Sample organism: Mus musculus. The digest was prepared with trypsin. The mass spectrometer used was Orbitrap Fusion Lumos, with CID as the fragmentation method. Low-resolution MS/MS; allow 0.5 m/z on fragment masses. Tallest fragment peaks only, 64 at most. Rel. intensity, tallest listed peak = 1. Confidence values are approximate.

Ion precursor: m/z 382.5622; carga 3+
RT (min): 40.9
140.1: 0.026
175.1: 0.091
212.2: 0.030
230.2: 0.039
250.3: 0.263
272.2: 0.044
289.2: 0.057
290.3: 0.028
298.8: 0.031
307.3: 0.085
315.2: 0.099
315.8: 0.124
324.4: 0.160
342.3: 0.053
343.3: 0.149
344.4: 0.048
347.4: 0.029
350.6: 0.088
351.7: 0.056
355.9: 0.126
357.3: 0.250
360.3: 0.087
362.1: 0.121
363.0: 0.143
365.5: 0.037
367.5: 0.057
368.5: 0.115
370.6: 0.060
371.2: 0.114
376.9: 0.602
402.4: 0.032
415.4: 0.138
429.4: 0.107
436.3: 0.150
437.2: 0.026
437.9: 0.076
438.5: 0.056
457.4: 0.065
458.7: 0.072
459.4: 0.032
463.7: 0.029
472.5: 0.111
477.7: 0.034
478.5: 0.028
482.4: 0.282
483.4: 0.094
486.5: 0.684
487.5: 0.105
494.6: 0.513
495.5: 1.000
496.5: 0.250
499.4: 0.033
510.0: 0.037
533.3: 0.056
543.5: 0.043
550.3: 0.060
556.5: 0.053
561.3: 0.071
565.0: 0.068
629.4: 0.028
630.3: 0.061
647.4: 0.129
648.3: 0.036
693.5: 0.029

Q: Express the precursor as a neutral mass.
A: It comes to 1144.665 Da, via (m/z − 1.00728) × 3.

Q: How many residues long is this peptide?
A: Residue count: 7.

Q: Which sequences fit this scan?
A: [TMT6plex]-LRPNFNR
Match confidence: confident

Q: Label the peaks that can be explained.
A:
486.5  b6 2+
376.9  prec-H2O 3+
482.4  b2-NH3
250.3  b2 2+
324.4  y5 2+
436.3  y3
343.3  b1
647.4  y5
355.9  b4 2+
429.4  b5 2+
483.4  b2-NH3 isotope
175.1  y1
550.3  y4
289.2  y2
648.3  y5 isotope
499.4  b2
402.4  y6 2+
437.2  y3 isotope

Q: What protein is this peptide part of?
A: Myozenin-3 (Myoz3, Q8R4E4), residues 224 to 230.

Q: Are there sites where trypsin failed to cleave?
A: Zero.

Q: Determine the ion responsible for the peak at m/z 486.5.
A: m/z 486.5 is identified as b6 2+, representing the first 6 residues (LRPNFN), charge 2+.

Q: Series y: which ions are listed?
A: y1, y2, y3, y4, y5 and y6.